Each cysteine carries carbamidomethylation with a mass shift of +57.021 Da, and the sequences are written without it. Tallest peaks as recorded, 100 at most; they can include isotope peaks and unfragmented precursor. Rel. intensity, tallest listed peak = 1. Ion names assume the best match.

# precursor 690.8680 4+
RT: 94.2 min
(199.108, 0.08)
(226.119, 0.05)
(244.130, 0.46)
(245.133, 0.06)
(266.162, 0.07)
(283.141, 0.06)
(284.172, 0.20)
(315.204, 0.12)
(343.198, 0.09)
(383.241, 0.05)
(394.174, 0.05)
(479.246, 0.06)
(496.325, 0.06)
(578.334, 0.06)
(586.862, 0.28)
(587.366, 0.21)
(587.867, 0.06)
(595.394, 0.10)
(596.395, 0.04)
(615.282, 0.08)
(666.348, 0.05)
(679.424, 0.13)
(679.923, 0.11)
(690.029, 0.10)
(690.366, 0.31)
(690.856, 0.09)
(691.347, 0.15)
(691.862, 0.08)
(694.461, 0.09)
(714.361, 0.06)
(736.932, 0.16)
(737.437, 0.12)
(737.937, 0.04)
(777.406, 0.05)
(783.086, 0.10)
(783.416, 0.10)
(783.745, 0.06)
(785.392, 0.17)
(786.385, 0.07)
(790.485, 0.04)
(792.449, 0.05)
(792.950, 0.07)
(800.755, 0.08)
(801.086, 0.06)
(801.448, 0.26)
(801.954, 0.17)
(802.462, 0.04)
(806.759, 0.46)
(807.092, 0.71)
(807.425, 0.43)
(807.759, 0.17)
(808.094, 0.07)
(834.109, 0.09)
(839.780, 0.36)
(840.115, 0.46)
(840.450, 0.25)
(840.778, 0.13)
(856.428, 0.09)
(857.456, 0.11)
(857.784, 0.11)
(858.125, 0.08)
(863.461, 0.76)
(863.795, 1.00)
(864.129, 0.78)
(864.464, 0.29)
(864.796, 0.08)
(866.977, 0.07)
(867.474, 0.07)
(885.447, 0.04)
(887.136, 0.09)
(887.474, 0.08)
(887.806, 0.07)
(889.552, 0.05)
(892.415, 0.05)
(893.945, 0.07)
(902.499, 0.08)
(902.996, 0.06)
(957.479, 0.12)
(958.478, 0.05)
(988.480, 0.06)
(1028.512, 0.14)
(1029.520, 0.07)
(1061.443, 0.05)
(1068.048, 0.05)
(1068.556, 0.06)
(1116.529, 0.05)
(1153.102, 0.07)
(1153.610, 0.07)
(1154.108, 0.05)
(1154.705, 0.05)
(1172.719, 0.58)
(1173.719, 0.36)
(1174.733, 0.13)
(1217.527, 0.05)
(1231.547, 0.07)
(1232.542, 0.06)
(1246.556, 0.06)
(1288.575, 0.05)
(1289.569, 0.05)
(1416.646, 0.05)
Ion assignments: y2 at 284.172, y3 at 383.241, y4 at 496.325, y5 at 595.394, y6 at 694.461, y11 at 1172.719, y11(2+) at 586.862, y13(2+) at 679.424, y14(2+) at 736.932, y15(2+) at 801.448, y16(2+) at 866.977, y17(2+) at 902.499, y23(3+) at 783.086, y24(3+) at 806.759, y25(3+) at 839.780, y26(3+) at 863.461, y27(3+) at 887.136, b3 at 244.130, b4 at 343.198, b11 at 957.479, b11(2+) at 479.246, b12 at 1028.512, y2-H2O at 266.162, y15-H2O(2+) at 792.449, y15-NH3(2+) at 792.950, b3-H2O at 226.119, a4 at 315.204, PGPVQV internal at 578.334, b3 M+1 at 245.133, y11(2+) M+1 at 587.366, y11(2+) M+2 at 587.867, y5 M+1 at 596.395, y13(2+) M+1 at 679.923, y14(2+) M+1 at 737.437, y14(2+) M+2 at 737.937, y23(3+) M+1 at 783.416, y23(3+) M+2 at 783.745, y15(2+) M+1 at 801.954, y15(2+) M+2 at 802.462, y24(3+) M+1 at 807.092, y24(3+) M+2 at 807.425, y24(3+) M+3 at 807.759, y25(3+) M+1 at 840.115, y25(3+) M+2 at 840.450, y25(3+) M+3 at 840.778, y26(3+) M+1 at 863.795, y26(3+) M+2 at 864.129, y26(3+) M+3 at 864.464, y16(2+) M+1 at 867.474, y27(3+) M+1 at 887.474, y27(3+) M+2 at 887.806, y17(2+) M+1 at 902.996, b11 M+1 at 958.478, b12 M+1 at 1029.520, y11 M+1 at 1173.719
Candidate: TAAVASRGAGDAMEN[+0.9840]GKPGPVQVVLVHK
Reliability: firm
Elemental formula: C118H198N36O38S
Precursor mass error: +1.5 ppm
Explained intensity: 76%
Source protein: Atlastin-3 (Atl3, Q91YH5)
Residues: 7-34

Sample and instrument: Source organism: Mus musculus. Proteins extracted in 4% SDS, acetone precipitated, reduced/alkylated, LysC/trypsin digested, SDB-RPS StageTip desalted; Easy nLC 1000 with 50 cm C18 column, 240 min gradient, Q Exactive Plus DDA top10 HCD; MaxQuant LFQ. Proteins were cut into peptides with trypsin. The peptide ions were fragmented by HCD.